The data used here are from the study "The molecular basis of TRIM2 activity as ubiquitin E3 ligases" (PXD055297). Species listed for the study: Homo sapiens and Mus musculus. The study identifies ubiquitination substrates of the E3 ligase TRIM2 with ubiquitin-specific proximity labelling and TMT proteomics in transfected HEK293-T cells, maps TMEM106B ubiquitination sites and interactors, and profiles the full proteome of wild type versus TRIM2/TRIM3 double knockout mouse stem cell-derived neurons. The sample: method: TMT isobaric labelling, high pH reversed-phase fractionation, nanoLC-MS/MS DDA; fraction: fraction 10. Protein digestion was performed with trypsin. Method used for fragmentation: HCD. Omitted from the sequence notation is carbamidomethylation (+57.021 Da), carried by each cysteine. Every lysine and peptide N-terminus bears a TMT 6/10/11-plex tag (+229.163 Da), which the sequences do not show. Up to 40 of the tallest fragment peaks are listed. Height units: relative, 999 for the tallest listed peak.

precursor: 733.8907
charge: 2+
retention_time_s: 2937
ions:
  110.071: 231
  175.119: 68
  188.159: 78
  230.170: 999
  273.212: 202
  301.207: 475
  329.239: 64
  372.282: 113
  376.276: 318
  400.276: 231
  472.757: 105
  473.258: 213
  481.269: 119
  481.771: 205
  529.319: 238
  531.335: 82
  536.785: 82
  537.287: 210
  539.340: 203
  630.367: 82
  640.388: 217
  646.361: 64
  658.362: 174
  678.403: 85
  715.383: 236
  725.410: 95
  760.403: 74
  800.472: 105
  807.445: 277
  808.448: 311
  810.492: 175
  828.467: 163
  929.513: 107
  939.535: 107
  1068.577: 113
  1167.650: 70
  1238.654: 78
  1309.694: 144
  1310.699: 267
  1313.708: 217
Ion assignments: 175.12 [y1 +R]; 646.36 [b4]; 760.40 [b5 +N]; 230.17 [intact tag]
First choice: STVENFSQLGR
Est. probability: 90%
Calculated mass: 1465.7728 Da; Precursor error: -4.1 ppm; Backbone bonds with an ion: 3 of 10; Protein match: Nucleolar pre-ribosomal-associated protein 1 (Urb1, Q571H0); Species: Mus musculus; Residues whose order the peaks leave open: S1-E4, F6-G10
Probable second peptide in the scan: AVEEGLTYK/2 at m/z 734.43, with 376.28 [y1]; 400.28 [b2]; 529.32 [b3]; 539.34 [y2]; 640.39 [y3]; 658.36 [b4]; 715.38 [b5]; 810.49 [y5]; 828.47 [b6]; 929.51 [b7]; 939.54 [y6]; 1068.58 [y7]; 1167.65 [y8]